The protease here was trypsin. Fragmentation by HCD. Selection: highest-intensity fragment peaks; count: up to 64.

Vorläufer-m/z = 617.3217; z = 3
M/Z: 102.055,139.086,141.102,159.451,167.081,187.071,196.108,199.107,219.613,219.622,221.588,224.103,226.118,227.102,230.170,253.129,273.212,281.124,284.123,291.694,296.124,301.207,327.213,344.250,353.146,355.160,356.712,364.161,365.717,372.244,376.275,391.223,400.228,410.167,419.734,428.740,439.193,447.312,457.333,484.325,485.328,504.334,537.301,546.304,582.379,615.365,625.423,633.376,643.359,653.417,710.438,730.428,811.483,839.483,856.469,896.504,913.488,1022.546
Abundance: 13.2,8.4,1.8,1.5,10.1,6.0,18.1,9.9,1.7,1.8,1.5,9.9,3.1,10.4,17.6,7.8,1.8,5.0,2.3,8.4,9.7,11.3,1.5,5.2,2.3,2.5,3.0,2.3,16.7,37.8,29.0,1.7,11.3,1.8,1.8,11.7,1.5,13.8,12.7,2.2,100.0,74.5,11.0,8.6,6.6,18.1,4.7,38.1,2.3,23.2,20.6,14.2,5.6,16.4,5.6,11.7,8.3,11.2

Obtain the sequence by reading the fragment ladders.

At charge 3+, a precursor m/z of 617.3217 gives a neutral mass of 1848.943 Da.

The y ladder begins at 19.018 (water plus a proton) and is read from the C-terminus:
y1 376.275: +357.257 = K(+229.16)
y2 447.312: +71.037 = A
y3 504.334: +57.022 = G
y4 633.376: +129.042 = E
y5 730.428: +97.052 = P
What remains between the final y ion and the whole peptide (MH+)? 1119.52 = unidentified residues

Series: b; read from: N-terminus; start: a proton (1.007):
b1 301.207: +300.200 = A with the terminal +229.16
b2 372.244: +71.037 = A
b3 485.328: +113.084 = L/I
b4 582.379: +97.051 = P
b5 653.417: +71.038 = A
b6 710.438: +57.021 = G
b7 839.483: +129.045 = E
b8 896.504: +57.021 = G

The complement of y 730.428 lies 224.03 from b 896.504: unidentified residues

That gives [TMT6plex]-AALPAGEG[224.03]PEGAK[TMT6plex]; these steps do not settle the rest. Each L may be isoleucine.

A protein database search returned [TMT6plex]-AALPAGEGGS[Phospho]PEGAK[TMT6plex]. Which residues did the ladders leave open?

224.03: GS[Phospho], 224.020 by calculation
Its calculated mass is 1848.939 Da, and the precursor gives 1848.943.

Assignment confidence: 0.99
Interpreted peaks: 102.055 (Imm-E); 187.071 (internal GE); 199.107 (internal PE-CO); 226.118 (internal PAG); 227.102 (internal PE); 230.170 (cleaved tag); 273.212 (a1); 284.123 (internal PEG); 301.207 (b1); 344.250 (a2); 355.160 (internal PAGE); 356.712 (y5-H2O^2); 365.717 (y5^2); 372.244 (b2); 376.275 (y1); 400.228 (y6-H3PO4^2); 428.740 (y7-H3PO4^2); 447.312 (y2); 457.333 (a3); 485.328 (b3); 504.334 (y3); 582.379 (b4); 615.365 (y4-H2O); 625.423 (a5); 633.376 (y4); 653.417 (b5); 710.438 (b6); 730.428 (y5); 811.483 (a7); 839.483 (b7); 856.469 (y7-H3PO4); 896.504 (b8); 913.488 (y8-H3PO4); 1022.546 (b10-H3PO4)